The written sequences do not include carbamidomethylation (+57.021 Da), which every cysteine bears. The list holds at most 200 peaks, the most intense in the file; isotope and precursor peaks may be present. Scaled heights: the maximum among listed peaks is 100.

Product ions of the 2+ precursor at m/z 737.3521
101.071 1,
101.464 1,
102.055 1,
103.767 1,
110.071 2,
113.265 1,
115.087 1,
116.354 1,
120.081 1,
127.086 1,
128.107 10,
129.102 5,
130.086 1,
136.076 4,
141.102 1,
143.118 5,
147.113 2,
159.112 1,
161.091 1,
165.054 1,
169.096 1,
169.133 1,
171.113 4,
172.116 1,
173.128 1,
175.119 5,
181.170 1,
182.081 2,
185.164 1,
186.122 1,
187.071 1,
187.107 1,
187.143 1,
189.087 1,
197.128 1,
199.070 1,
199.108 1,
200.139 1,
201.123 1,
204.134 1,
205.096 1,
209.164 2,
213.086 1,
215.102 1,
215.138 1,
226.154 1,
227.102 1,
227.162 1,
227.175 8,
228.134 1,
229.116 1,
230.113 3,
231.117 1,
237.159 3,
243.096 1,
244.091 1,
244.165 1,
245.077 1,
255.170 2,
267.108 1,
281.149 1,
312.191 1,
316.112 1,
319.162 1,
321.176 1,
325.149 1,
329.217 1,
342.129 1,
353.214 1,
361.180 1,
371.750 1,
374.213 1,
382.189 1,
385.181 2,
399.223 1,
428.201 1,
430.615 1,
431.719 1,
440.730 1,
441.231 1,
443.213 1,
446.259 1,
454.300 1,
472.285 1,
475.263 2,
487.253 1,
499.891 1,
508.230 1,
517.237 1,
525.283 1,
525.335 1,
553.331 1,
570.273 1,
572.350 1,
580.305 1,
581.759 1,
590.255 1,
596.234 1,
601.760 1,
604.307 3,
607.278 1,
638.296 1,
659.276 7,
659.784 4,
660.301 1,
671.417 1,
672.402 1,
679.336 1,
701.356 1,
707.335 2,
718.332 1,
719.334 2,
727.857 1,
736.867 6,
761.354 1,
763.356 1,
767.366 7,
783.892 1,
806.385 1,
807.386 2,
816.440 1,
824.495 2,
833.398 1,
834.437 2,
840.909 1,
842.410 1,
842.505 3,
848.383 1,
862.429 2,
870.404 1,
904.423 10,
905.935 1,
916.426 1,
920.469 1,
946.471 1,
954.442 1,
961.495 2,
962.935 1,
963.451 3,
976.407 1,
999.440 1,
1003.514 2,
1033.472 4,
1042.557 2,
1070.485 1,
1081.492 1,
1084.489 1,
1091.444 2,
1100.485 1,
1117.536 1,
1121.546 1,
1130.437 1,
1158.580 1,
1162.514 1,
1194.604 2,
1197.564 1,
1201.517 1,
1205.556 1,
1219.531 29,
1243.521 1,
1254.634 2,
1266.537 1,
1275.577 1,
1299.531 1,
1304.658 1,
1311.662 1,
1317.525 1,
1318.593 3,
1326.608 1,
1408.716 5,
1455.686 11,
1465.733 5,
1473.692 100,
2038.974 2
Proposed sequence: [Acetyl]-IVGEEHYETAQR
Estimated probability: 85%
Alternative assignments: other (15%)
Modifications: acetylation on the N-terminus
Elemental formula: C63H96N18O23
Calculated mass: 1472.6896 Da
Error: +0.1 ppm
Share of listed intensity explained: 55%
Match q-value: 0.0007
Measured neutral mass: 1472.690 Da
Ions assigned: 175.119 is y1 +R, 374.213 is y3 +AQ, 475.263 is y4 +T, 604.307 is y5 +E, 767.366 is y6 +Y, 904.423 is y7 +H, 1033.472 is y8 +E, 517.237 is y8^2+, 1162.514 is y9 +E, 581.759 is y9^2+, 1219.531 is y10 +G, 1318.593 is y11 +V, 255.170 is b2 +[Acetyl]-IV, 312.191 is b3 +G, 441.231 is b4 +E, 570.273 is b5 +E, 707.335 is b6 +H, 870.404 is b7 +Y, 999.440 is b8 +E, 1100.485 is b9 +T, 508.230 is y8-H2O^2+, 1201.517 is y10-H2O, 601.760 is y10-NH3^2+, 237.159 is b2-H2O, 128.107 is a1, 227.175 is a2, 679.336 is a6, 1473.692 is precursor, 316.112 is internal GEE, 101.071 is Imm-Q, 102.055 is Imm-E, 110.071 is Imm-H, 136.076 is Imm-Y

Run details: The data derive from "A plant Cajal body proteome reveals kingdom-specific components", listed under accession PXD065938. The analysed material came from Nicotiana benthamiana. The study isolates plant Cajal bodies from Nicotiana benthamiana leaves by fluorescence-activated nuclei and particle sorting of coilin-GFP-labelled particles and profiles them by label-free proteomics against nuclear input and negative-control samples. TurboID proximity labelling with Cajal body proteins as baits, against free TurboID, complements the isolated proteome. The deposited runs are search-engine peak list partitions, each pooling spectra from all samples of one experiment. Sample conditions: material: leaf nuclear fractions and isolated Cajal bodies; extract: fluorescence-activated sorted nuclei and particles, crosslink reversed; method: label-free, Orbitrap Exploris 480, top20 HCD; pooled peak list. Digestion was done with trypsin. Charge deconvolution was applied to those fragments whose charge was readable.